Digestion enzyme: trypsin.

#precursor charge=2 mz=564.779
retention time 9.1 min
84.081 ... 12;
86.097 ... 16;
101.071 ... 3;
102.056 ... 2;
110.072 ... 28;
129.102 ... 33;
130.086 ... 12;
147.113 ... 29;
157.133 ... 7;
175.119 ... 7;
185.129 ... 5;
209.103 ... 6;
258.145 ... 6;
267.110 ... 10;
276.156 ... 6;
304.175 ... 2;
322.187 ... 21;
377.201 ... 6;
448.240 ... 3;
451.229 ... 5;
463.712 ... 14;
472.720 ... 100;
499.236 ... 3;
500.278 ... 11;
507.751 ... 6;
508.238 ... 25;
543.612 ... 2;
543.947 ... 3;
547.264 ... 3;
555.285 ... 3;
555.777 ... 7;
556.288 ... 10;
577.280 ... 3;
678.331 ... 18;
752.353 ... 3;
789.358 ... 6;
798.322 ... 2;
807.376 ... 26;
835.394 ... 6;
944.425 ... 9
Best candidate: LAHETEATEK (confidence 99%)
Modifications: none
Formula: C47H77N13O19
Theoretical neutral mass: 1127.5459 Da
Matched intensity: 90%
Bonds covered: 9 of 9
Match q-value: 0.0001
Order not fixed by the main ion series: none
Assignments:
472.720  y8²⁺
129.102  y1-H2O
147.113  y1
110.072  imm. H
807.376  y7
508.238  y9²⁺
322.187  b3
678.331  y6
86.097  imm. L/I
463.712  y8-H2O²⁺
130.086  y1-NH3
84.081  imm. K-NH3
267.110  int. HE
944.425  y8
555.777  prec-H2O²⁺
157.133  a2
209.103  int. AH
258.145  y2-H2O
377.201  y3
276.156  y2
789.358  y7-H2O
835.394  b8-H2O
451.229  b4
185.129  b2
499.236  y9-H2O²⁺
448.240  y4
752.353  b7
577.280  y5
304.175  b3-H2O
102.056  imm. E